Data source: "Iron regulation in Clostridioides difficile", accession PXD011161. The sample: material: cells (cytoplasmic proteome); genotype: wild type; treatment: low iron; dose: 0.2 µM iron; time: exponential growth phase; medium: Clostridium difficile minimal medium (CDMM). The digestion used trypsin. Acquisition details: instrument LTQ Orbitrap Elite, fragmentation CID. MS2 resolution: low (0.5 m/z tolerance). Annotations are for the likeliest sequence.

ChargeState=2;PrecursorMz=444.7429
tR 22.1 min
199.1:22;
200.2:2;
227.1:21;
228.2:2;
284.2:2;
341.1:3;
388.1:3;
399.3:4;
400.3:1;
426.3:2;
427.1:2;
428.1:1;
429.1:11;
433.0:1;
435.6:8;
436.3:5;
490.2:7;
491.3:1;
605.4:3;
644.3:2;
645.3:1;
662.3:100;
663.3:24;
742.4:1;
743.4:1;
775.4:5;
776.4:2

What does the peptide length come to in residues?
9 amino acid residues.

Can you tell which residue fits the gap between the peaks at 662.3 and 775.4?
Observed 113.1, residue mass 113.1, matched to leucine or isoleucine (L/I).

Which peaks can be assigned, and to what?
y5 at 490.2, y6 at 605.4, y7 at 662.3, y8 at 775.4, y8²⁺ at 388.1, b2 at 227.1, b3 at 284.2, b4 at 399.3, y7-H2O at 644.3, a2 at 199.1, prec-H2O²⁺ at 435.6, b4 13C at 400.3, y5 13C at 491.3, y7 13C at 663.3, y8 13C at 776.4

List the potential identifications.
LLGDGTANK 0.99

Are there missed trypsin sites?
No site was missed.

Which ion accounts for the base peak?
m/z 662.3 corresponds to y7, i.e. the last 7 residues (GDGTANK), charge 1+.

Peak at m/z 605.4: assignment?
Peak at m/z 605.4, assigned y6: the last 6 residues (DGTANK), charge 1+.

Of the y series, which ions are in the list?
y5, y6, y7 and y8.